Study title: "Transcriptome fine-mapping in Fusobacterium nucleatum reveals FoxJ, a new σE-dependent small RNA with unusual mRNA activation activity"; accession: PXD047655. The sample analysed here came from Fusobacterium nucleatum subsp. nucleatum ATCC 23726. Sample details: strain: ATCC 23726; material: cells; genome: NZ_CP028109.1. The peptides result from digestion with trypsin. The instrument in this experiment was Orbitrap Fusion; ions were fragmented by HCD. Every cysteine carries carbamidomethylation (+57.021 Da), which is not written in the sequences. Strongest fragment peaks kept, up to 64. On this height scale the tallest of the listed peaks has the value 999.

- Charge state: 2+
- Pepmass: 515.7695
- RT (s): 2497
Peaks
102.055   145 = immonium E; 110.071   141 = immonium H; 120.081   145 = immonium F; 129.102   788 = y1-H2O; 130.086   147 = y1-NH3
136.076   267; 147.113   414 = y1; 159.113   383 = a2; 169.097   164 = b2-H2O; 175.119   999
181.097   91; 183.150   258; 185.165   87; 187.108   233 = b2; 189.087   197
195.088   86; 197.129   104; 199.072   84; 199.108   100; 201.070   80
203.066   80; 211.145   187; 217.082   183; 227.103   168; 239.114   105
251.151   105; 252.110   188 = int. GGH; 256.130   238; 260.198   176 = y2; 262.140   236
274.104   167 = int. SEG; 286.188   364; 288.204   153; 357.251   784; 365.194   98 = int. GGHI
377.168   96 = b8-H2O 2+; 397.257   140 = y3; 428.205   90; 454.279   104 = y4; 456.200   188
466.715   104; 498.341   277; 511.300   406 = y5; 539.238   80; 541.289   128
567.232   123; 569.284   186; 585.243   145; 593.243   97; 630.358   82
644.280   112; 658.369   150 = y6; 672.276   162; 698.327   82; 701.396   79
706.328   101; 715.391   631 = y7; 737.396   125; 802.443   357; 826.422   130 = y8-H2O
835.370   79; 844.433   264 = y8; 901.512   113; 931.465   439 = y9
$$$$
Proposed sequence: VSEGFGGHIK
Probability: 99%
PTMs: none | Calculated monoisotopic mass: 1029.5243 Da | Precursor error: +0.1 ppm | Explained intensity: 42% | Bonds covered: 9 of 9 | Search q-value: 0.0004 | From protein: Putative acyl carrier protein (HMPREF0397_0910, D5RCH5) | Position in protein: 283-292 | Species: Fusobacterium nucleatum | Observed mass: 1029.524 Da